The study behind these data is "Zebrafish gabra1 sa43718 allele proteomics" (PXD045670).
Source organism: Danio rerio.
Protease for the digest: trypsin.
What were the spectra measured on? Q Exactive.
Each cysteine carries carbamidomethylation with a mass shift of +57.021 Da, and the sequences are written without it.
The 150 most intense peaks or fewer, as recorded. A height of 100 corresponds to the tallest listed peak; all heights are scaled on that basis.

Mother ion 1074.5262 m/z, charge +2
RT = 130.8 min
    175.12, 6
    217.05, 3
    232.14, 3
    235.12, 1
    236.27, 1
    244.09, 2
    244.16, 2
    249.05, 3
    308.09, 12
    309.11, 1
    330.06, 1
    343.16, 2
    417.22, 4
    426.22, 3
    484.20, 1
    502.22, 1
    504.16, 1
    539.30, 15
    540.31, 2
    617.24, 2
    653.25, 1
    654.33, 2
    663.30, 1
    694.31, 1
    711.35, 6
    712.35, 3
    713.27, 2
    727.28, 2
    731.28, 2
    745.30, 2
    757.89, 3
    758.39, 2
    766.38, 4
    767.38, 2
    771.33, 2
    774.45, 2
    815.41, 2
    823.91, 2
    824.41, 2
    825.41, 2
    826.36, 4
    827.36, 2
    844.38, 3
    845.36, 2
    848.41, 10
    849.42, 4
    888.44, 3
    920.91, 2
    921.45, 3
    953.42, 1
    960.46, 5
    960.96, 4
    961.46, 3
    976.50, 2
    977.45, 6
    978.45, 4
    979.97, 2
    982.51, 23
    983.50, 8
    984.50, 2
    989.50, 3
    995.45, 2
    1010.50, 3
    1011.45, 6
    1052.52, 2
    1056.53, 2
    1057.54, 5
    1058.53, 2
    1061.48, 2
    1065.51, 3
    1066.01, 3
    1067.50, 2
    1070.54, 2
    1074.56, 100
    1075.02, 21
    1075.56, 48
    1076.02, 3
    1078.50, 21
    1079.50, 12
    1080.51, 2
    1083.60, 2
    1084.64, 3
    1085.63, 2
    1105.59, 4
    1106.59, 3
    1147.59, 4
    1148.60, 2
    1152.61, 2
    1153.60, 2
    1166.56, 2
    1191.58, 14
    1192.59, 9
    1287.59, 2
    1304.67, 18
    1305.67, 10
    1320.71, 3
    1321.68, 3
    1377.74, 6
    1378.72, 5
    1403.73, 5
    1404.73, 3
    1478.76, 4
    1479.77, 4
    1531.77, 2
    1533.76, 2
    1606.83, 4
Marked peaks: 175.12: y1 +R; 232.14: y2 +G; 426.22: y4 +GH; 539.30: y5 +L; 654.33: y6 +D; 711.35: y7 +G; 848.41: y8 +H; 977.45: y9 +E; 1078.50: y10 +T; 1191.58: y11 +I; 1304.67: y12 +L; 1403.73: y13 +V; 1531.77: y14 +Q; 823.91: y15 2+ +D; 888.44: y16 2+ +E; 960.46: y18 2+ +GS; 617.24: b6; 745.30: b7 +Q; 844.38: b8 +V; 1070.54: b10 +LI; 1061.48: y10-NH3; 757.89: y14-NH3 2+; 815.41: y15-NH3 2+; 484.20: b5-H2O; 727.28: b7-H2O; 826.36: b8-H2O; 1052.52: b10-H2O; 1065.51: prec-H2O 2+; 244.09: int(DQ); 343.16: int(DQV); 540.31: y5 isotope; 758.39: y14-NH3 2+ isotope; 824.41: y15 2+ isotope; 827.36: b8-H2O isotope; 849.42: y8 isotope; 960.96: y18 2+ isotope; 961.46: y18 2+ 2nd isotope; 978.45: y9 isotope; 1066.01: prec-H2O 2+ isotope; 1079.50: y10 isotope; 1080.51: y10 2nd isotope; 1192.59: y11 isotope; 1305.67: y12 isotope; 1404.73: y13 isotope
Proposed sequence: LDGSEDQVLITEHGDLGHGR
Reliability: fairly confident
Next best: -
Modifications: none | Precursor mass error: +6.3 ppm | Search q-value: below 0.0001 | Protein match: F-actin-capping protein subunit alpha (capza1a, Q7ZUR4) | Observed mass: 2147.038 Da | Residues whose order the peaks leave open: L1-D2, G3-S4, G17-H18